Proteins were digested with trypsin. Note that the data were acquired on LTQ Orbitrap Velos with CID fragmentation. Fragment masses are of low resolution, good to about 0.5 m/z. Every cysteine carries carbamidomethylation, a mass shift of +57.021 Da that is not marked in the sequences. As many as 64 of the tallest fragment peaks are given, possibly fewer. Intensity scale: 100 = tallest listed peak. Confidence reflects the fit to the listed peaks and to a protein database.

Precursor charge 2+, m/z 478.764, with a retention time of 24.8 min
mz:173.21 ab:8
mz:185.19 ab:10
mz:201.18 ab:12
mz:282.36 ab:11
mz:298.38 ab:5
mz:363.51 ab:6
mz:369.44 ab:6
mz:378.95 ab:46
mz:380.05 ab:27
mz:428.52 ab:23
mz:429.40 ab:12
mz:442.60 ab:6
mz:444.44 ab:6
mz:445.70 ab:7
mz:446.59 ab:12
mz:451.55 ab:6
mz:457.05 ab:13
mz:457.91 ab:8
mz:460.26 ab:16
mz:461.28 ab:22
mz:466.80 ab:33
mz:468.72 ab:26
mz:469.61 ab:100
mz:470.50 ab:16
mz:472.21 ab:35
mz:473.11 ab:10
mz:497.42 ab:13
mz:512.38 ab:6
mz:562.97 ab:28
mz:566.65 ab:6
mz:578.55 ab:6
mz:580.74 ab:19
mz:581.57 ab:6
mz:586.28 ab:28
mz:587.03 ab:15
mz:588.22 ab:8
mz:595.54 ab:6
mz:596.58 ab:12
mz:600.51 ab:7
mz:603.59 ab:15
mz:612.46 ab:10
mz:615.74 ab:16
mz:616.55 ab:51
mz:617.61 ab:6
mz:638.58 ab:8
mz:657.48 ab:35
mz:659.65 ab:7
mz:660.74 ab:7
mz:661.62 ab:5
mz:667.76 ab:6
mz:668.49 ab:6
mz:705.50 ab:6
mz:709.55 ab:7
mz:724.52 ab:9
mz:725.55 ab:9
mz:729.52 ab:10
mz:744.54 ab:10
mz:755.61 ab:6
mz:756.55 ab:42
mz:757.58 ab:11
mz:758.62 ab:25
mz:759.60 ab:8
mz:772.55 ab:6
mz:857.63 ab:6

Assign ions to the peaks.
173.21 a2
185.19 y1
201.18 b2
282.36 b3-H2O
298.38 y2
369.44 y3
378.95 y6++
460.26 b4
469.61 prec-H2O++
497.42 y4
657.48 y5
744.54 a7
755.61 b7-NH3
756.55 y6
757.58 y6 isotope
772.55 b7
857.63 y7

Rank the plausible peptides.
VTVCQALR(+10) - 99%